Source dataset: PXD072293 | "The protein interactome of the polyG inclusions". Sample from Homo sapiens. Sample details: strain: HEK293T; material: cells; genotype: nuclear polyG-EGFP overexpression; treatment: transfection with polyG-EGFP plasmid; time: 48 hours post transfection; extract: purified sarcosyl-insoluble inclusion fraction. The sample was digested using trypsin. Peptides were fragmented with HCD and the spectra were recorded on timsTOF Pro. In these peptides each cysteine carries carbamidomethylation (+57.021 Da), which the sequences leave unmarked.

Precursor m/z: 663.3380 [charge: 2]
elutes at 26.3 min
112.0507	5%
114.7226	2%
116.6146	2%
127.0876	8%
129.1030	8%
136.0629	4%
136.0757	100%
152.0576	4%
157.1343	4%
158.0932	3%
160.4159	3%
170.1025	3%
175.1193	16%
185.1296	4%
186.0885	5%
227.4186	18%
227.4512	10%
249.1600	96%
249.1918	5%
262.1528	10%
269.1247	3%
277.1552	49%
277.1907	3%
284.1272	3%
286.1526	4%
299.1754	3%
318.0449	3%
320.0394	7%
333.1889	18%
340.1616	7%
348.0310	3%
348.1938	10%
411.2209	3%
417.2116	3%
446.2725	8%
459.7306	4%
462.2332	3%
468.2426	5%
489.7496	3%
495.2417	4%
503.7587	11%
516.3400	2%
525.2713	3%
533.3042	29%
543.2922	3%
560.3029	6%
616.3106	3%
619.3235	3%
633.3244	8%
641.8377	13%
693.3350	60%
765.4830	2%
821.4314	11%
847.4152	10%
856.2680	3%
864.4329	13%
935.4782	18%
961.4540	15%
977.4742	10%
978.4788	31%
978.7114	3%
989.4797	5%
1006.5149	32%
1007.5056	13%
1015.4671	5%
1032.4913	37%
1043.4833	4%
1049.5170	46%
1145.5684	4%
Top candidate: YLANK[Carbamyl]CSIASR
Confidence: high
Competing matches: none
Mods: carbamylation on K5
Elemental formula: C55H92N18O18S
Calculated mass: 1324.6558 Da
Cleavages seen: 9 of 10
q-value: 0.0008
Source protein: Nucleolar protein 56 (NOP56, O00567)
Protein positions: 371-381
Protein's organism: Homo sapiens
Marked peaks: [(136.08, "imm Y"), (249.16, "a2"), (693.34, "y6"), (277.16, "b2"), (1049.52, "y9"), (1032.49, "y9-NH3"), (978.48, "y8"), (533.30, "y5"), (333.19, "y3"), (175.12, "y1"), (961.45, "y8-NH3"), (864.43, "y7"), (348.19, "b3"), (847.42, "y7-NH3"), (262.15, "y2"), (446.27, "y4"), (186.09, "AN internal"), (286.15, "NK[Carbamyl] internal"), (1145.57, "y10-NH3"), (157.13, "LA-CO internal"), (185.13, "LA internal"), (462.23, "b4"), (616.31, "b5-NH3"), (158.09, "y1-NH3")]